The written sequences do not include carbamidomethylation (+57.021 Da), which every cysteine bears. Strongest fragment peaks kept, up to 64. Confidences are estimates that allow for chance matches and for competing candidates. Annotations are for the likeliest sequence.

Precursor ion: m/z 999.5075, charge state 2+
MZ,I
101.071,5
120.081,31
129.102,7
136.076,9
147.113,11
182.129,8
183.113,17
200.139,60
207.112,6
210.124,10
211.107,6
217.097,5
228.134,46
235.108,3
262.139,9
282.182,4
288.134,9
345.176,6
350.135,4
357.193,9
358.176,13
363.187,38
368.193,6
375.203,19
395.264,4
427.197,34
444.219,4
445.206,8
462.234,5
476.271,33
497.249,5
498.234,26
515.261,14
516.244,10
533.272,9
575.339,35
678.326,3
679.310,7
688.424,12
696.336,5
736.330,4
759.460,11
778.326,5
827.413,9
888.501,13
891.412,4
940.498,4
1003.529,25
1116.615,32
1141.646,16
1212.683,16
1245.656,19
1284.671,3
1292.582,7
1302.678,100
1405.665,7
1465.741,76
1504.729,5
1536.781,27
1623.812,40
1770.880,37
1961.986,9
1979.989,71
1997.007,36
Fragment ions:
| m/z | ion |
|---|---|
| 1302.678 | y12 |
| 1465.741 | y13 |
| 200.139 | a2 |
| 228.134 | b2 |
| 1623.812 | y15 |
| 363.187 | y3 |
| 1770.880 | y16 |
| 575.339 | y5 |
| 476.271 | y4 |
| 1116.615 | y10 |
| 120.081 | imm. F |
| 1536.781 | y14 |
| 1003.529 | y9 |
| 1245.656 | y11 |
| 375.203 | b3 |
| 515.261 | b5-H2O |
| 358.176 | b3-NH3 |
| 888.501 | y8 |
| 688.424 | y6 |
| 759.460 | y7 |
| 147.113 | y1 |
| 516.244 | b5-NH3 |
| 210.124 | b2-H2O |
| 533.272 | b5 |
| 357.193 | b3-H2O |
| 262.139 | y2 |
| 136.076 | imm. Y |
| 445.206 | b4-NH3 |
| 679.310 | b6-NH3 |
| 129.102 | y1-H2O |
| 1405.665 | b13-H2O |
| 1292.582 | b12-H2O |
| 207.112 | internal FS-CO |
| 211.107 | b2-NH3 |
| 345.176 | y3-H2O |
| 217.097 | internal FS-H2O |
| 1504.729 | b14-H2O |
| 101.071 | a1 |
| 462.234 | b4 |
| 696.336 | b6 |
| 444.219 | b4-H2O |
| 736.330 | b7-NH3 |
| 350.135 | internal YGE |
| 235.108 | internal FS |
| 678.326 | b6-H2O |
| 1284.671 | y12-H2O |
Best hit: QVFSAYGELDEAIVITDK
Estimated probability: 99%
PTMs: none | Calculated monoisotopic mass: 1996.9993 Da | Share of listed intensity explained: 75% | Bonds covered: 16 of 17 | Order taken from the database: Q1-V2

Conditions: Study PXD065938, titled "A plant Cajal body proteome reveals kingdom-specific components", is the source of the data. The sample under study is from Nicotiana benthamiana. The sample: material: leaf nuclear fractions and isolated Cajal bodies; extract: fluorescence-activated sorted nuclei and particles, crosslink reversed; method: label-free, Orbitrap Exploris 480, top20 HCD; pooled peak list. For digestion, trypsin was used. Processing: isotope clusters collapsed and converted to charge 1; other peaks left as measured.